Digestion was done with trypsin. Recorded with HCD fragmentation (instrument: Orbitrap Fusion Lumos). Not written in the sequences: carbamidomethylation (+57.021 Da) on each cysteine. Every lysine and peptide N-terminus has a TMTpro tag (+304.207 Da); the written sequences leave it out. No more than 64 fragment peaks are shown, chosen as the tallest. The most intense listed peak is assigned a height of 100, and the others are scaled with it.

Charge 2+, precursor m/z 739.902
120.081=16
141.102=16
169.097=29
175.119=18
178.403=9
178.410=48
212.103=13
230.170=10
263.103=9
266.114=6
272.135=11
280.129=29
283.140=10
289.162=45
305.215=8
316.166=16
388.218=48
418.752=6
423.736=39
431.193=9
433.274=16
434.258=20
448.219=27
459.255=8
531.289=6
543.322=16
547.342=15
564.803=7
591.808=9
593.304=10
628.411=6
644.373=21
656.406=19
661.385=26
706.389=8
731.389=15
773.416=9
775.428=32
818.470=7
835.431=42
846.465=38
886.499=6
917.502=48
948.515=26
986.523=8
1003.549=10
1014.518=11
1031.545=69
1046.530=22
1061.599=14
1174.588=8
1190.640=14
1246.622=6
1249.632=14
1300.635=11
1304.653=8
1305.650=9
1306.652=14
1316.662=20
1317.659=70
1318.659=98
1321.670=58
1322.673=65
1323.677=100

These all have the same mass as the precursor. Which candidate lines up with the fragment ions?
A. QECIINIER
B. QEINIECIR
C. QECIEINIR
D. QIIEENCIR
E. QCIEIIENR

Option E: QCIEIIENR. Per candidate, the matched b and y ions number 9 for A, 5 for B, 7 for C, 3 for D and 14 for E.

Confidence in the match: 0.99
Peak annotations:
289.162 y2
835.431 b4
948.515 b5
1046.530 y8
644.373 y5
175.119 y1
433.274 b1
731.389 precursor-NH3++
1190.640 b7
1061.599 b6
272.135 y2-NH3
593.304 b2
773.416 y6
706.389 b3
305.215 whole tag
531.289 y4
886.499 y7